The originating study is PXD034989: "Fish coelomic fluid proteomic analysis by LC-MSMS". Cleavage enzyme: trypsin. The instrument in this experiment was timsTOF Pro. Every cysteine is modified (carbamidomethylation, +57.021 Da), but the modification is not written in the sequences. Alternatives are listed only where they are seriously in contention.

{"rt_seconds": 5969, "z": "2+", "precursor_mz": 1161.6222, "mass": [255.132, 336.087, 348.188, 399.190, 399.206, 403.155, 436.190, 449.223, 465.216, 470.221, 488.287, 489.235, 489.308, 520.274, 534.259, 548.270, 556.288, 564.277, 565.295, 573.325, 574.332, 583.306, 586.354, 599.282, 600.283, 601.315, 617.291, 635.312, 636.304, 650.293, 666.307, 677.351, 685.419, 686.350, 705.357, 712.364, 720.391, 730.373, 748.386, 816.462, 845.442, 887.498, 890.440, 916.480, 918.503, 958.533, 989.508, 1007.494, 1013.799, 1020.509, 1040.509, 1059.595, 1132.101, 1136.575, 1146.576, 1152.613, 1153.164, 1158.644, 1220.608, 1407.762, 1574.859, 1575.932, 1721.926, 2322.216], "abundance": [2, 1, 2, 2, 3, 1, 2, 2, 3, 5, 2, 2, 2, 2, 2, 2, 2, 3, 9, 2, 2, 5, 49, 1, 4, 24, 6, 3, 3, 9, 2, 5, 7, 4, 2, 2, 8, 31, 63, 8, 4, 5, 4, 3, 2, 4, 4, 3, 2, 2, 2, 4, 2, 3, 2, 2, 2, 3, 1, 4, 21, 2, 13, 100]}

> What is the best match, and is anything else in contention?
ADTLSLFPATFVTAAMVPLATGK (confidence 0.99)

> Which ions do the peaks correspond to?
399.206 is internal-AMVP | 470.221 is b(5)-H2O | 489.308 is y(5) | 573.325 is a(6) | 583.306 is b(6)-H2O | 586.354 is y(6) | 601.315 is b(6) | 685.419 is y(7) | 720.391 is a(7) | 730.373 is b(7)-H2O | 748.386 is b(7) | 816.462 is y(8) | 845.442 is b(8) | 887.498 is y(9) | 916.480 is b(9) | 958.533 is y(10) | 1059.595 is y(11) | 1146.576 is b(11)-H2O | 1152.613 is precursor-H2O++ | 1158.644 is y(12) | 1574.859 is y(16) | 1721.926 is y(17)

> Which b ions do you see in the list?
b6, b7, b8 and b9.